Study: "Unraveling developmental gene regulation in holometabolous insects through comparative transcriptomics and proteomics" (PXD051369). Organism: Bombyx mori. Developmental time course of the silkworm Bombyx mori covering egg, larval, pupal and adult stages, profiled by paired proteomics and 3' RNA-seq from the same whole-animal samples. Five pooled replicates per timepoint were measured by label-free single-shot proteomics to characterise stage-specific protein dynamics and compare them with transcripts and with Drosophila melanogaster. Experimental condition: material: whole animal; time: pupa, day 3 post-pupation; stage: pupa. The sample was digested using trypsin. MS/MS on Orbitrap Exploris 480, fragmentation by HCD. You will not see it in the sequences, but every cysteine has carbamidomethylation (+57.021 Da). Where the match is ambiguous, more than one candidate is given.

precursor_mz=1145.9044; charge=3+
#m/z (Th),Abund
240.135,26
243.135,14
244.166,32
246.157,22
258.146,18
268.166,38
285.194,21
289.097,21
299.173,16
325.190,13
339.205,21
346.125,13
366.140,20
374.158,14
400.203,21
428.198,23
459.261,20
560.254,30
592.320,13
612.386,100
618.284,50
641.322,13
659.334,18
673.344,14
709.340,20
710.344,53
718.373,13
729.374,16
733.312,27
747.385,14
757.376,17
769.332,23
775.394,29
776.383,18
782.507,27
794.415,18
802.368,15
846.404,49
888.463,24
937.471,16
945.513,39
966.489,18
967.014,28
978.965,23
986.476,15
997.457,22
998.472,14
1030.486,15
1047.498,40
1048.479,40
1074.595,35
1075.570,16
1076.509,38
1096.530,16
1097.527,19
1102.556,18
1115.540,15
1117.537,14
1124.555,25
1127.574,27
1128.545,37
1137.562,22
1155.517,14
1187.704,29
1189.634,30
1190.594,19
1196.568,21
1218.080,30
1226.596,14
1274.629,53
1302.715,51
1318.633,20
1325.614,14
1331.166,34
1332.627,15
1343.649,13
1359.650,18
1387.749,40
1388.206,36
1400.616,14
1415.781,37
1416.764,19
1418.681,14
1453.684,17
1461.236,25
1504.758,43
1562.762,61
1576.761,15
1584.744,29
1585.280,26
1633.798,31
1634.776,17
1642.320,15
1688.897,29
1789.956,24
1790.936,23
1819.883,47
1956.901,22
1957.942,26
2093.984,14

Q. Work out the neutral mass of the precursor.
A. Using (m/z − 1.00728) × 3, the mass is 3434.691 Da.

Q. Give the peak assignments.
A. y2 246.157, b3 268.166, a4 400.203, b4 428.198, y5 618.284, y6 733.312, a7 747.385, b7-H2O 757.376, b7 775.394, y7 846.404, b8 888.463, b17(2+) 937.471, y17(2+) 978.965, y18(2+) 1047.498, y9 1076.509, b20-NH3(2+) 1115.540, y21(2+) 1218.080, y22(2+) 1274.629, y11 1318.633, y23(2+) 1331.166, y25(2+) 1461.236, y26(2+) 1504.758, y13 1562.762, y27(2+) 1584.744, y14 1633.798, y16 1819.883, y17 1956.901, y18 2093.984

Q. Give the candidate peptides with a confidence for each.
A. GPLCSFLILNNIHHGEAPFEIMVIDENEAR 99%

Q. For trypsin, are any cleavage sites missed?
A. Count: 0.

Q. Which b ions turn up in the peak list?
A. b3, b4, b7, b8 and b17.